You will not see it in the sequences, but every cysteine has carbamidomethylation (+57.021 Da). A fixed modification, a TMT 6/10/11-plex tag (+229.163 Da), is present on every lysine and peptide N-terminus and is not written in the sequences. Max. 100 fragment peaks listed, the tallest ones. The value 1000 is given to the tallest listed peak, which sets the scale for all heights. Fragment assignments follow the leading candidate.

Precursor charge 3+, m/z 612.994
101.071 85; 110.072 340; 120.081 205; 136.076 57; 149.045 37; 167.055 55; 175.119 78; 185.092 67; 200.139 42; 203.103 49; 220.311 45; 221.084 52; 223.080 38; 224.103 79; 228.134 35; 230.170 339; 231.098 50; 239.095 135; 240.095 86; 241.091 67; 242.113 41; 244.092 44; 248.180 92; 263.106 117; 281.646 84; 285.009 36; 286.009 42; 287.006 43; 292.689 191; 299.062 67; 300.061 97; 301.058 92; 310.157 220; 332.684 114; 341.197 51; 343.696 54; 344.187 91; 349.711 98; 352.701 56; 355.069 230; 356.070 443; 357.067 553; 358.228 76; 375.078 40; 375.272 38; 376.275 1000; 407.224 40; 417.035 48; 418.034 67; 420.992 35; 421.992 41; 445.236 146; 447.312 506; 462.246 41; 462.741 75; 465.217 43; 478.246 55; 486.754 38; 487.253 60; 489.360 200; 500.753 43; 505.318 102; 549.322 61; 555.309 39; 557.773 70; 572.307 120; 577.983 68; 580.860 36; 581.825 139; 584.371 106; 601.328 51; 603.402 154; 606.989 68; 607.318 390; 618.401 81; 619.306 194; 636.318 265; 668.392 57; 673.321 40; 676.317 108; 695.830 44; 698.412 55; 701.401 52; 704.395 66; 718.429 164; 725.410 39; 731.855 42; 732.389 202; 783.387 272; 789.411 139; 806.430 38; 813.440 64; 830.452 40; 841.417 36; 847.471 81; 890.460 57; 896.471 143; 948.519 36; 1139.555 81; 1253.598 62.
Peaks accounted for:
ion	m/z
immonium Q	101.071
immonium H	110.072
immonium F	120.081
immonium Y	136.076
cleaved tag	230.170
y3(2+)	292.689
y4-NH3(2+)	341.197
y4(2+)	349.711
b1	358.228
y1	376.275
y5(2+)	407.224
y2	447.312
y6-H2O(2+)	462.246
y6-NH3(2+)	462.741
y3	584.371
y8(2+)	601.328
prec-H2O(3+)	606.989
prec-NH3(3+)	607.318
b3	636.318
b9(2+)	695.830
y4	698.412
y10-NH3(2+)	731.855
b4	783.387
y5	813.440
b5	896.471
b7	1139.555
b8	1253.598
Proposed sequence: QYDFIQDNHAK - almost certain
Modifications: only the fixed ones; Calculated monoisotopic mass: 1835.9572 Da; Intensity explained: 42%; From protein: dTDP-4-dehydrorhamnose 3,5-epimerase (rfbC, A0A6P1ZQ69); Organism: Oceanidesulfovibrio marinus; Cleavage: one end was not made by the enzyme; Order not fixed by the main ion series: Y2-D3

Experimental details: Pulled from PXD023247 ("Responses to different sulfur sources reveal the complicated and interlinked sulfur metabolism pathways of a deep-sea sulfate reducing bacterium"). The sample was taken from Oceanidesulfovibrio marinus. Enzyme used for proteolysis: trypsin. The measurements used Q Exactive Plus as the mass spectrometer and HCD for fragmentation.